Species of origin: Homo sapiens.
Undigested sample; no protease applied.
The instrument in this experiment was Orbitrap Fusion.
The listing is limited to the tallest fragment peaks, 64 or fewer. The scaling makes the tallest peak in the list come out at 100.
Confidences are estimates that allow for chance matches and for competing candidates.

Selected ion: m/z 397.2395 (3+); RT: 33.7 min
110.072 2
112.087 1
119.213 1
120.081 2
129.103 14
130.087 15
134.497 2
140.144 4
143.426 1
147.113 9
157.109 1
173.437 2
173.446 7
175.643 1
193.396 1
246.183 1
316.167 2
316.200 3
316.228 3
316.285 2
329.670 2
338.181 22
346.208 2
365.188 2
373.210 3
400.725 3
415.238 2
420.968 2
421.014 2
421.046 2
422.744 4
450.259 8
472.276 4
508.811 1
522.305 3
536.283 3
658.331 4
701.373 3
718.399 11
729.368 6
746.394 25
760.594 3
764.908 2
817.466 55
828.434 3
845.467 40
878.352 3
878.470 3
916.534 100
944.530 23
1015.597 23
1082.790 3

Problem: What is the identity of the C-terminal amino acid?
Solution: K, that is, lysine.

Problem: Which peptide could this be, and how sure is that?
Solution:
* RTSSSRAVVVK (prob. 0.99)

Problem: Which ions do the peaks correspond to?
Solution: 112.087 is imm R-17, 129.103 is y1-18, 130.087 is y1-17, 147.113 is y1, 246.183 is y2, 329.670 is b6-17^2+, 338.181 is b6^2+, 365.188 is b7-17^2+, 522.305 is b10^2+, 658.331 is b6-17, 718.399 is a7, 729.368 is b7-17, 746.394 is b7, 817.466 is a8, 828.434 is b8-17, 845.467 is b8, 916.534 is a9, 944.530 is b9, 1015.597 is y10-18

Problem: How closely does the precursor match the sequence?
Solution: Expected m/z 397.2386; deviation +2.4 ppm.